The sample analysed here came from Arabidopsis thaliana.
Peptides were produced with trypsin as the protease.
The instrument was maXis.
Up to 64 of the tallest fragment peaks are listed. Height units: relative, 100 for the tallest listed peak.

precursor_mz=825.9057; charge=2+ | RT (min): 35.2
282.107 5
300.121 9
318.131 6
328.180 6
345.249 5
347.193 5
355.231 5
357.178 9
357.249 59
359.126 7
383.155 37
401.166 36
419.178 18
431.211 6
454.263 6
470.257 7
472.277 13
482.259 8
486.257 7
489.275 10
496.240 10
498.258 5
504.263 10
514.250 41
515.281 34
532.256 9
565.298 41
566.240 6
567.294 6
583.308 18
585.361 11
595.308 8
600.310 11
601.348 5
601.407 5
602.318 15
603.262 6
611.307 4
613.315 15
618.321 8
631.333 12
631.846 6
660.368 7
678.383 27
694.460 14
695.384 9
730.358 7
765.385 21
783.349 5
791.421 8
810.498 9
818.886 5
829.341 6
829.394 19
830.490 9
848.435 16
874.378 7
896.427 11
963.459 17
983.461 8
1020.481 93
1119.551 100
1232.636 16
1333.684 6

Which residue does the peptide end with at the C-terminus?
K (lysine).

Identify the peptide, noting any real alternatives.
  DTTTIVGDGSTEEVVK - 0.99

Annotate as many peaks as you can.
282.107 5 none
300.121 9 b3-H2O
318.131 6 b3
328.180 6 none
345.249 5 y3
347.193 5 none
355.231 5 none
357.178 9 none
357.249 59 none
359.126 7 none
383.155 37 none
401.166 36 b4-H2O
419.178 18 b4
431.211 6 none
454.263 6 none
470.257 7 none
472.277 13 none
482.259 8 none
486.257 7 none
489.275 10 none
496.240 10 none
498.258 5 none
504.263 10 a5
514.250 41 b5-H2O
515.281 34 none
532.256 9 b5
565.298 41 none
566.240 6 none
567.294 6 none
583.308 18 none
585.361 11 none
595.308 8 none
600.310 11 none
601.348 5 none
601.407 5 none
602.318 15 none
603.262 6 none
611.307 4 none
613.315 15 b6-H2O
618.321 8 none
631.333 12 b6
631.846 6 none
660.368 7 none
678.383 27 none
694.460 14 none
695.384 9 none
730.358 7 none
765.385 21 none
783.349 5 none
791.421 8 y7
810.498 9 none
818.886 5 none
829.341 6 none
829.394 19 none
830.490 9 none
848.435 16 y8
874.378 7 none
896.427 11 none
963.459 17 y9
983.461 8 none
1020.481 93 y10
1119.551 100 y11
1232.636 16 y12
1333.684 6 y13

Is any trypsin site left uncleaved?
There are none.

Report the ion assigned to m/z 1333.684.
m/z: 1333.684 | Ion: y13 | Description: the last 13 residues (TIVGDGSTEEVVK), charge 1+

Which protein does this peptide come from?
Chaperonin 60 subunit beta 3, chloroplastic (CPN60B3, C0Z361), residues 378 to 393 (not unique: other genes encoding it, 3).

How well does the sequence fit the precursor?
The theoretical value, m/z 825.9071, yields a relative error of -1.7 ppm.